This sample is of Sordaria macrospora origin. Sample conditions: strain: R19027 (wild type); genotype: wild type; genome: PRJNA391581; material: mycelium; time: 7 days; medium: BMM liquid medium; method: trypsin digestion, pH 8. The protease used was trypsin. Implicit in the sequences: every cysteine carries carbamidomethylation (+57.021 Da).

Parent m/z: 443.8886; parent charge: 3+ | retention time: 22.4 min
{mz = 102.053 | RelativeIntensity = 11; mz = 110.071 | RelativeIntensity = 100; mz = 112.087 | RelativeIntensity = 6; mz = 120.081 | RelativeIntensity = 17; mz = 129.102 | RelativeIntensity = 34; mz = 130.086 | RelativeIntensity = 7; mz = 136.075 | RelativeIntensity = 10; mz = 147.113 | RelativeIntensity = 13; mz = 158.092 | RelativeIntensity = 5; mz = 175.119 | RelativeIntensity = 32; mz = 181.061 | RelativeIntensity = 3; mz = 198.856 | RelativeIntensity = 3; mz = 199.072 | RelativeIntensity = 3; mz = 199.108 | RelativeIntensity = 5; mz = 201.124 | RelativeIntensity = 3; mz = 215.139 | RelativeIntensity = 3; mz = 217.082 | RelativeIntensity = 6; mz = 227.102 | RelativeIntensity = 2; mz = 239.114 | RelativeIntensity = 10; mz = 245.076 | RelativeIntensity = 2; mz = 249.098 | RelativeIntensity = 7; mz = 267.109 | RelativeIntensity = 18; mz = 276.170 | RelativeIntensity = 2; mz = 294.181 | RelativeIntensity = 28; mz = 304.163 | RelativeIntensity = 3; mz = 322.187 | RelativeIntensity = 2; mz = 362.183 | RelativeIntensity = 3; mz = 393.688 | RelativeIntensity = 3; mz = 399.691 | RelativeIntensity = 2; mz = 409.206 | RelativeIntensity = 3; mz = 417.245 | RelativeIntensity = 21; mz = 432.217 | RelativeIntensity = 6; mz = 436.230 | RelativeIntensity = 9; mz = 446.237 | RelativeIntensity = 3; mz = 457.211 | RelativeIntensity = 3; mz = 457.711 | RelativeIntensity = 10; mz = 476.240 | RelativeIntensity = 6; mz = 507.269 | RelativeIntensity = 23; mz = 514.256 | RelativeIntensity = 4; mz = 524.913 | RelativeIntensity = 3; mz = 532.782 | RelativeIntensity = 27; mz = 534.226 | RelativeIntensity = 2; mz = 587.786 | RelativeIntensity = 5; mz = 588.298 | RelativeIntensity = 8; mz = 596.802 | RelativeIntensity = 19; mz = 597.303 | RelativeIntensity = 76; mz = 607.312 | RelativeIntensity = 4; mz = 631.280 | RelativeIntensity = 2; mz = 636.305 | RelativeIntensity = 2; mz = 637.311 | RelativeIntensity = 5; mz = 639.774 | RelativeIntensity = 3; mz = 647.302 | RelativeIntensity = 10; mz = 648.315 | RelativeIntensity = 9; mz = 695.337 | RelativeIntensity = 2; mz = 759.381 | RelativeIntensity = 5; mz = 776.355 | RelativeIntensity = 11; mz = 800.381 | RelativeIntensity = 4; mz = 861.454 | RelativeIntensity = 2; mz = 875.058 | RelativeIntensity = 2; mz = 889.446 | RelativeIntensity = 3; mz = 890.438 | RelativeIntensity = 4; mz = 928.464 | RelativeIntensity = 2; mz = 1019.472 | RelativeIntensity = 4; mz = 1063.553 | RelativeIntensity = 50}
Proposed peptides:
- HELFRDDLER [99%]
Mods: none
Molecular formula: C57H88N18O19
Precursor error: -2.5 ppm
Matched intensity: 44%
Backbone bonds with an ion: 6 of 9
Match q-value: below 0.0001
From protein: E3 ubiquitin-protein ligase PEP5 (SMACR_04158, A0A8S8ZQ59)
Position in protein: 985-994
Protein's organism: Sordaria macrospora
Residues the ladder does not order: L3-R5
What each peak is:
110.071 H immonium
112.087 R-NH3 immonium
120.081 F immonium
158.092 y(1)-NH3
175.119 y(1)
239.114 a(2)
249.098 b(2)-H2O
267.109 b(2)
304.163 y(2)
362.183 b(3)-H2O
393.688 y(6)-NH3^2
417.245 y(3)
457.211 b(7)^2
596.802 y(9)^2
647.302 y(5)
1063.553 y(8)